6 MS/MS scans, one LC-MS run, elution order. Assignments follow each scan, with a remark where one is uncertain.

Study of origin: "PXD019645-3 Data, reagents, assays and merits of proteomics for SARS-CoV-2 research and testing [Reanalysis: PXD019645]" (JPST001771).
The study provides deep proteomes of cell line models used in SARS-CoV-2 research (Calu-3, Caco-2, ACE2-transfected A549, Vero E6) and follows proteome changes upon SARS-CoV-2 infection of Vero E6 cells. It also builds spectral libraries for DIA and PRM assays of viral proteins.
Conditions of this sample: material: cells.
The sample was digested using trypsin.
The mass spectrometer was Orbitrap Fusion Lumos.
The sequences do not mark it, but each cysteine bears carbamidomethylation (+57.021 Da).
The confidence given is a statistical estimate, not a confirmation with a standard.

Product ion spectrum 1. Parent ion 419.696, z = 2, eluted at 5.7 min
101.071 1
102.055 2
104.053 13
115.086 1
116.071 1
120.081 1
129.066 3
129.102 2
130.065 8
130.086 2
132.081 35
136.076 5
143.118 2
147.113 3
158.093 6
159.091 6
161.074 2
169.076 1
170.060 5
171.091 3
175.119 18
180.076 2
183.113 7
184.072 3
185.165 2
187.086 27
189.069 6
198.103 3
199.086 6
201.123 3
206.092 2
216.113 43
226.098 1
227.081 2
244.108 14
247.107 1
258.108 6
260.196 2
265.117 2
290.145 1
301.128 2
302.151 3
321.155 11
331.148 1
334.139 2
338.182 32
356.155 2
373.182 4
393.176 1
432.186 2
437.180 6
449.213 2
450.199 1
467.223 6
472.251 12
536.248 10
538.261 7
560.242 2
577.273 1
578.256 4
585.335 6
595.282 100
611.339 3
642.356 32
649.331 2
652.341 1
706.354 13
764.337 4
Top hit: GWGAEYR
Confidence in the match: likely, 80%
Not ruled out: none of these [long shot, 20%]
Measured neutral mass: 837.377 Da
Fragment annotation:
595.282  y5
216.113  a2
338.182  y2
175.119  y1
244.108  b2
321.155  y2-NH3
538.261  y4
467.223  y3
258.108  int GAE
158.093  y1-NH3
159.091  imm W
136.076  imm Y
578.256  y5-NH3
764.337  y6-NH3
129.066  int GA
449.213  y3-H2O
102.055  imm E
301.128  b3
226.098  b2-H2O
450.199  y3-NH3
101.071  int GA-CO
577.273  y5-H2O

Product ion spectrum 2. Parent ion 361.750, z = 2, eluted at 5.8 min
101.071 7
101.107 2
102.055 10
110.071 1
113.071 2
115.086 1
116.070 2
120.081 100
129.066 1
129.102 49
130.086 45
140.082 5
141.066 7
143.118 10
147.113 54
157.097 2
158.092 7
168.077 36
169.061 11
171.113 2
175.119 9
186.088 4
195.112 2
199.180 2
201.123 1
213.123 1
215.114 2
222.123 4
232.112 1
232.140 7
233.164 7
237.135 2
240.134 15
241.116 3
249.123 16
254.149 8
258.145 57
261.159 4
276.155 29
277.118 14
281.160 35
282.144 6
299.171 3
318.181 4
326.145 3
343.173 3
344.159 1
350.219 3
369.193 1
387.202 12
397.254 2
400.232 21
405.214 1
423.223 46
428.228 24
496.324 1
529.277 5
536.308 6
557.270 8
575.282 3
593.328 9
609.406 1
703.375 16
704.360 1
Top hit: unassigned
Measured neutral mass: 721.485 Da

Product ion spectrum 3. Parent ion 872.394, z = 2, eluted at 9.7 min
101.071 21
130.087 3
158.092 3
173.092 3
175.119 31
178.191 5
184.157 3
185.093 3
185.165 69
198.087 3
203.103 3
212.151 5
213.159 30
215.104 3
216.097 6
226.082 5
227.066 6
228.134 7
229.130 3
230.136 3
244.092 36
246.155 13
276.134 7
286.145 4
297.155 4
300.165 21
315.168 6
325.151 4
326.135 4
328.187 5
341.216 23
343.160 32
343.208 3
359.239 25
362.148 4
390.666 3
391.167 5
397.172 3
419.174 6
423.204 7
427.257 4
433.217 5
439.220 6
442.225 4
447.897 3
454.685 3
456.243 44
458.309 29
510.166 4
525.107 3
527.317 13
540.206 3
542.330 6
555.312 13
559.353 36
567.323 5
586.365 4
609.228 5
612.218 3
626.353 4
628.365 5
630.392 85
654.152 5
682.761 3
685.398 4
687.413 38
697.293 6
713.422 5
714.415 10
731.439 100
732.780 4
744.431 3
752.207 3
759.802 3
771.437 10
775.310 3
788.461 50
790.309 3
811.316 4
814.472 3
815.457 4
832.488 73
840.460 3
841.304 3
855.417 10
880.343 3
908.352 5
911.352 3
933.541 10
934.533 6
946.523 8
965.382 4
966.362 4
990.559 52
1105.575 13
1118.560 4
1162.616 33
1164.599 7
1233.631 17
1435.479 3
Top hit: no reliable match
Measured neutral mass: 1742.773 Da

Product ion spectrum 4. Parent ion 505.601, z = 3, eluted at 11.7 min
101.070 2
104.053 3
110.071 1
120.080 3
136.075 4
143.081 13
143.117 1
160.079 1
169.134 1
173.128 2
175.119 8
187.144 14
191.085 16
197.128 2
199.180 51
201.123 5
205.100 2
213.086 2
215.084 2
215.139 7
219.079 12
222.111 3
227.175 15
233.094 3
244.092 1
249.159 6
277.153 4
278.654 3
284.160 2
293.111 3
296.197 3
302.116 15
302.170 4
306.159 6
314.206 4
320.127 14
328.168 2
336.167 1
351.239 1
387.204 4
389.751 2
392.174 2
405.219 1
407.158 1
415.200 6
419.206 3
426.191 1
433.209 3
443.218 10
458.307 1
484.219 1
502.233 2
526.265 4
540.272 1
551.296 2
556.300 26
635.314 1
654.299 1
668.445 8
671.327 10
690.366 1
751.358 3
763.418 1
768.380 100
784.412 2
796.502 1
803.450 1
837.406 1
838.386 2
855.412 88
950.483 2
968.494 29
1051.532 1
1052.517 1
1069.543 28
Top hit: no reliable match
Measured neutral mass: 1513.781 Da

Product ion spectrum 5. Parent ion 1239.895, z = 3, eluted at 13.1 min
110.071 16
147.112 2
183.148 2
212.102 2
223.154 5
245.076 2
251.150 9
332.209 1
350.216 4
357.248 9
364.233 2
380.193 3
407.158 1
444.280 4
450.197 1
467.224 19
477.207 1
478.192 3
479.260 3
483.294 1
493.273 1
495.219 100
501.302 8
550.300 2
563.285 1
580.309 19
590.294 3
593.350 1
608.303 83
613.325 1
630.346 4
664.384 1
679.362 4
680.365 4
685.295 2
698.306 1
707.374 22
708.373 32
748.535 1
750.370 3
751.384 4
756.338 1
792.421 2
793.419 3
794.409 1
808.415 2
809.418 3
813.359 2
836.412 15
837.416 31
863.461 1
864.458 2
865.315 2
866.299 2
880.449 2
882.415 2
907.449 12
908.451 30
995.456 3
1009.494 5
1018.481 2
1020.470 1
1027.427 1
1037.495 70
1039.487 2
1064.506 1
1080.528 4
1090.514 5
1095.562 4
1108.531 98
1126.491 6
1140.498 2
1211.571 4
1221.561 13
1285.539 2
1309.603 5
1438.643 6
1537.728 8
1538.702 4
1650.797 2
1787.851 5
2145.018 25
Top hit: unassigned
Measured neutral mass: 3716.663 Da

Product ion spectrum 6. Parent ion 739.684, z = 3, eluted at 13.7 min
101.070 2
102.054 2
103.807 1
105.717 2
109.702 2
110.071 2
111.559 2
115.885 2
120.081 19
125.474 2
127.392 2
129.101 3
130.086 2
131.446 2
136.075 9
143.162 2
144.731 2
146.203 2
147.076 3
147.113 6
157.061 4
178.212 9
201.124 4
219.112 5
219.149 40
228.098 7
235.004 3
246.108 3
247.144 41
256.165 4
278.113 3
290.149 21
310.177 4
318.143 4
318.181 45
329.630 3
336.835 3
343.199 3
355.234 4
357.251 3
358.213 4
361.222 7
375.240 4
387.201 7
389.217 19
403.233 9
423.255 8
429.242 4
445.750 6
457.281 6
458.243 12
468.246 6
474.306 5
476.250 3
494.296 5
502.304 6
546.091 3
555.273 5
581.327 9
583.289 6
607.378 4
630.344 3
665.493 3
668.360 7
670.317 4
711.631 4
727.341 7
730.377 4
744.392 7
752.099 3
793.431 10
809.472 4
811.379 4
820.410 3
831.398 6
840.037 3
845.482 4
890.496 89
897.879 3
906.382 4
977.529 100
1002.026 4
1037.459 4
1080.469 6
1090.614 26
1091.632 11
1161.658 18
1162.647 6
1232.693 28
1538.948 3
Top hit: no confident match
Measured neutral mass: 2216.030 Da
Part of the spectrum fits: VFAALSPGELALYK [z=2] - y1 147.113, b2 247.144, y2 310.177, b3 318.181, b4 389.217, y4 494.296, b5 502.304, y5 607.378, y8 890.496, y9 977.529, y10 1090.614, y11 1161.658, y12 1232.693